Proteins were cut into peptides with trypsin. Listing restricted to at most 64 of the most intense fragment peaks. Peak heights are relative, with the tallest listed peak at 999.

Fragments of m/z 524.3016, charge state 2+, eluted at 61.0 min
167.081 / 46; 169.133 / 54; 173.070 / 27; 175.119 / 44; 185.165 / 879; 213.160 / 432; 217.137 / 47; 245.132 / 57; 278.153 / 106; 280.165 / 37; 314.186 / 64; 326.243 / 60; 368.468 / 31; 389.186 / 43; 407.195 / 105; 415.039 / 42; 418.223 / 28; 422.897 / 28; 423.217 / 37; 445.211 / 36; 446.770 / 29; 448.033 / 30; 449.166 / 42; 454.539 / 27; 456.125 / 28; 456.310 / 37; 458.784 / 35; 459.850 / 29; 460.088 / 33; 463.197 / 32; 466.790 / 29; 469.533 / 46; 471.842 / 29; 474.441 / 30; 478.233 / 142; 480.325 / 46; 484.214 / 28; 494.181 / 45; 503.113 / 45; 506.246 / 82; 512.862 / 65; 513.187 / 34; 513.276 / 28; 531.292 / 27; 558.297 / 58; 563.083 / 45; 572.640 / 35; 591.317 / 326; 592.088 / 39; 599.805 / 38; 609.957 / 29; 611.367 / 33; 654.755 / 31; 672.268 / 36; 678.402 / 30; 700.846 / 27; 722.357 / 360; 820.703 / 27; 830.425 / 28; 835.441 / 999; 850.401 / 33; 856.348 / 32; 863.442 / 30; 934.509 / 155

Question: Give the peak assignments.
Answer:
m/z 278.153: y2
m/z 407.195: y3
m/z 478.233: y4
m/z 591.317: y5
m/z 722.357: y6
m/z 835.441: y7
m/z 418.223: y7(2+)
m/z 934.509: y8
m/z 213.160: b2
m/z 326.243: b3
m/z 389.186: y3-H2O
m/z 185.165: a2
m/z 217.137: LM-CO internal
m/z 245.132: LM internal
m/z 445.211: MLAE internal

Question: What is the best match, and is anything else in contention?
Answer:
* LVLMLAEMK: 0.99